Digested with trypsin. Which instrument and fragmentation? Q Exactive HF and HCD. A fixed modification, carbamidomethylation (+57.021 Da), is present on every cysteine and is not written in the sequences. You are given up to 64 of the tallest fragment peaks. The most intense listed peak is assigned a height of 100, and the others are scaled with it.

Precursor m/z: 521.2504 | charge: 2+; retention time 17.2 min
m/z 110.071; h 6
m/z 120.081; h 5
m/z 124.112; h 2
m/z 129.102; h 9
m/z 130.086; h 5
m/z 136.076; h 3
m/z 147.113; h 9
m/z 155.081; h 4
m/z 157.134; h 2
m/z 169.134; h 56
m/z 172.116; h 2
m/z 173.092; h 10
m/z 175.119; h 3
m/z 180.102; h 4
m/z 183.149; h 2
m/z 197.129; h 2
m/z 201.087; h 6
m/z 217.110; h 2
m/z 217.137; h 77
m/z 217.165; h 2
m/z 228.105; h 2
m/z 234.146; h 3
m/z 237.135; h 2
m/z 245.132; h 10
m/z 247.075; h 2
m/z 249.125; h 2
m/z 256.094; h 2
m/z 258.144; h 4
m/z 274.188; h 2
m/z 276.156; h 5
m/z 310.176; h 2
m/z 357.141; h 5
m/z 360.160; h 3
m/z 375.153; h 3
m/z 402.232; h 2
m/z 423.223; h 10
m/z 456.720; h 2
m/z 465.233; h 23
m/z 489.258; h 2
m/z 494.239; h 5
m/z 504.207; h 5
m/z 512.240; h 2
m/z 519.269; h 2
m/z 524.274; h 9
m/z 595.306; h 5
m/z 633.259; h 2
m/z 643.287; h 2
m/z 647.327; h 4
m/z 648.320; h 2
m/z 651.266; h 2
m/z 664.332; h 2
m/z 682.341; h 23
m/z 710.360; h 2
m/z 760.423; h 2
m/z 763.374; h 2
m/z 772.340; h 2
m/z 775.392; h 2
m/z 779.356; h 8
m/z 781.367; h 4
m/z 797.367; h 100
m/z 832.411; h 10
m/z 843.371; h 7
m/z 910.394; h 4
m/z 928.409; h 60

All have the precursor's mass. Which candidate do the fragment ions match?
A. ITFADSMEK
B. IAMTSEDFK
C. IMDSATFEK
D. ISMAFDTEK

It is C, IMDSATFEK. How many b and y ions does each candidate match? 3 for A, 2 for B, 10 for C and 3 for D.

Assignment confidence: 99%
Marked peaks: 147.11 -> y1; 276.16 -> y2; 423.22 -> y3; 524.27 -> y4; 595.31 -> y5; 682.34 -> y6; 797.37 -> y7; 928.41 -> y8; 245.13 -> b2; 360.16 -> b3; 129.10 -> y1-18; 130.09 -> y1-17; 258.14 -> y2-18; 664.33 -> y6-18; 779.36 -> y7-18; 910.39 -> y8-18; 217.14 -> a2; 512.24 -> prec-18^2; 155.08 -> internal AT-18; 173.09 -> internal AT; 247.08 -> internal MD; 249.13 -> internal TF; 375.15 -> internal DSAT; 120.08 -> Imm-F
Likely interfering peptide: LPGQQWTGR (2+, m/z 521.78): 175.12 -> y1; 519.27 -> y4; 647.33 -> y5; 710.36 -> b6; 832.41 -> y7